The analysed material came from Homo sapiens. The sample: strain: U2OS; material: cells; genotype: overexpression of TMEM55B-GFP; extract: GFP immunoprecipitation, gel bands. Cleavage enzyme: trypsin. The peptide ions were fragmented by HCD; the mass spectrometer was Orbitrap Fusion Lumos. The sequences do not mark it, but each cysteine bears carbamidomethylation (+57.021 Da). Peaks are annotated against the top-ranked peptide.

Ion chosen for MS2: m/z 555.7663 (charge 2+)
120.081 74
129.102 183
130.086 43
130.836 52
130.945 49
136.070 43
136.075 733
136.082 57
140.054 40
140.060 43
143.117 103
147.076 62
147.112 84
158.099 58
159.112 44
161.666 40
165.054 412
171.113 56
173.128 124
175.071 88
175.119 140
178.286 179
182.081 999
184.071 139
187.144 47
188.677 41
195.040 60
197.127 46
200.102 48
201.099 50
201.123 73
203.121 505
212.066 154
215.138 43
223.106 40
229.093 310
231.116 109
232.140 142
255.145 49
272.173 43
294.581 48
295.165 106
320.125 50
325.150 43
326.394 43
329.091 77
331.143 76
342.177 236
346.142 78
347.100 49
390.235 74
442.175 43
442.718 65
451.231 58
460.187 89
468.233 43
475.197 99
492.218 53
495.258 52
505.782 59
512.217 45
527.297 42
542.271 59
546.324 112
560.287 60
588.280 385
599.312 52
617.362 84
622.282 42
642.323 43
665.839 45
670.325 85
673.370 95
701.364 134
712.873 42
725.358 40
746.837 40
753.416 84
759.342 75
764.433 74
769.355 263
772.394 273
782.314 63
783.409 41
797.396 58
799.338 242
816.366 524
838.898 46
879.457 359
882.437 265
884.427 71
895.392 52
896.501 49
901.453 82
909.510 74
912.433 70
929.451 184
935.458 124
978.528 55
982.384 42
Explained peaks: 182.081 = y1, 295.165 = y2, 512.217 = y4, 769.355 = y6, 882.437 = y7, 229.093 = b2, 342.177 = b3, 599.312 = b5, 759.342 = b6, 816.366 = b7, 929.451 = b8, 212.066 = b2-NH3, 325.150 = b3-NH3, 799.338 = b7-NH3, 201.099 = a2, 901.453 = a8, 329.091 = int. ECG-H2O, 331.143 = int. CGL, 347.100 = int. ECG, 460.187 = int. ECGL, 475.197 = int. KECG, 136.075 = imm(Y)
Call: NNLKECGLY, 0.99
Modified residues: only the fixed ones | Chemical formula: C47H75N13O16S | Precursor error: +0.5 ppm | Explained intensity: 41% | Cleavages seen: 6 of 8 | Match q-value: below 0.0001 | From protein: Guanine nucleotide-binding protein G(i) subunit alpha-3 (GNAI3, P08754) | Location: 346-354 | Organism: Homo sapiens | Measured neutral mass: 1109.518 Da | Residues the ladder does not order: K4-E5